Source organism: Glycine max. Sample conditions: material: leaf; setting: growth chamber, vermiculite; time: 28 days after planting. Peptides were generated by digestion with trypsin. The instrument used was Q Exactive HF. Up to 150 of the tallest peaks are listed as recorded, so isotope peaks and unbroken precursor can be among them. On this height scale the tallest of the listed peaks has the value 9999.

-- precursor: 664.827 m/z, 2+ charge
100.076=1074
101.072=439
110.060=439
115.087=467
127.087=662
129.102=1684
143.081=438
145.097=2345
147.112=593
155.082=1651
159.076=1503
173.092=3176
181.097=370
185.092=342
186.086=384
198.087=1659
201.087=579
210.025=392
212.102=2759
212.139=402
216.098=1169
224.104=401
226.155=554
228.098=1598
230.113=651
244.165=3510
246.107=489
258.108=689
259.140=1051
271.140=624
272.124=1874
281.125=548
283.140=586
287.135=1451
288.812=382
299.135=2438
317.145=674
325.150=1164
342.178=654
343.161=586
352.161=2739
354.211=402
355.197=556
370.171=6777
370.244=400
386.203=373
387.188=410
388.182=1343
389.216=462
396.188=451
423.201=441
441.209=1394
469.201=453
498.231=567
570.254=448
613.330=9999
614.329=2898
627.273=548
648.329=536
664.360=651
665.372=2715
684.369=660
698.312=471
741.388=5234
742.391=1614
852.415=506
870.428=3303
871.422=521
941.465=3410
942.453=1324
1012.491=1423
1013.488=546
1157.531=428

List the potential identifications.
ATGSAAEGAPGSQPK, high

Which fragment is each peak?
147.112 y1, 244.165 y2, 613.330 y6, 684.369 y7, 741.388 y8, 870.428 y9, 941.465 y10, 173.092 b2, 230.113 b3, 317.145 b4, 388.182 b5, 129.102 y1-H2O, 226.155 y2-H2O, 354.211 y3-H2O, 355.197 y3-NH3, 852.415 y9-H2O, 155.082 b2-H2O, 212.102 b3-H2O, 299.135 b4-H2O, 370.171 b5-H2O, 441.209 b6-H2O, 570.254 b7-H2O, 627.273 b8-H2O, 698.312 b9-H2O, 145.097 a2, 115.087 int(AA-CO), 143.081 int(AA), 159.076 int(TG), 198.087 int(SQ-H2O), 201.087 int(AE), 216.098 int(SQ), 228.098 int(TGS-H2O), 246.107 int(TGS), 258.108 int(AEG), 272.124 int(AAE), 283.140 int(GAPG), 287.135 int(GSAA), 101.072 imm(Q), 614.329 y6 isotope, 742.391 y8 isotope

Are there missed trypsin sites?
There are none.

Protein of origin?
Clathrin light chain (LOC100818117, I1MEF8), residues 284 to 298.

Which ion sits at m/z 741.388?
Peak m/z 741.388 -> y8: the last 8 residues (GAPGSQPK), charge 1+.

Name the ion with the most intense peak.
That peak, m/z 613.330, is y6: the last 6 residues (PGSQPK), charge 1+.